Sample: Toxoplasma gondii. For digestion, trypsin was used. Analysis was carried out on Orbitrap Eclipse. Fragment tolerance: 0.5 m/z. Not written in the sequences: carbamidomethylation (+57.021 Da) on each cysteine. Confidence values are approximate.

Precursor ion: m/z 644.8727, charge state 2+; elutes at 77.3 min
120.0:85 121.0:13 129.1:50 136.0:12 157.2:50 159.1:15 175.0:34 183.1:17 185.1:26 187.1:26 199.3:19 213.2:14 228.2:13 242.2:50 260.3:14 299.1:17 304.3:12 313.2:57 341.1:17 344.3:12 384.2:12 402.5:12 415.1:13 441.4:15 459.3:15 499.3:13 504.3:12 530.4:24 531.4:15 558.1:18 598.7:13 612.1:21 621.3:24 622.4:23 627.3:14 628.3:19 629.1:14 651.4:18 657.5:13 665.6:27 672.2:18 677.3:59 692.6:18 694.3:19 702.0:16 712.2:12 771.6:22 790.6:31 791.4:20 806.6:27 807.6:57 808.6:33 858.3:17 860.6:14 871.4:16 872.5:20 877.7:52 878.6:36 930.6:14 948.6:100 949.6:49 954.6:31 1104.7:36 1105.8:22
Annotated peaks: 120.0 imm. F | 157.2 a2 or y1-H2O | 175.0 y1 | 185.1 b2 | 242.2 b3 | 341.1 b4 | 384.2 y3-H2O or a5 | 402.5 y3 | 499.3 b6 | 530.4 y4 | 677.3 y5 | 790.6 y6 | 791.4 y6+i | 860.6 y7-NH3 | 877.7 y7 | 878.6 y7+i | 930.6 y8-H2O | 948.6 y8 | 949.6 y8+i | 1104.7 y10 | 1105.8 y10+i
Rank 1: ALGVASLFQVQR, probability 99%
Mods: none
Chemical formula: C58H97N17O16
Cleavages seen: 9 of 11
Protein: RNA helicase (TGME49_264160, S8F288)
Position in protein: 288-299
Protein's organism: Toxoplasma gondii
Observed mass: 1287.731 Da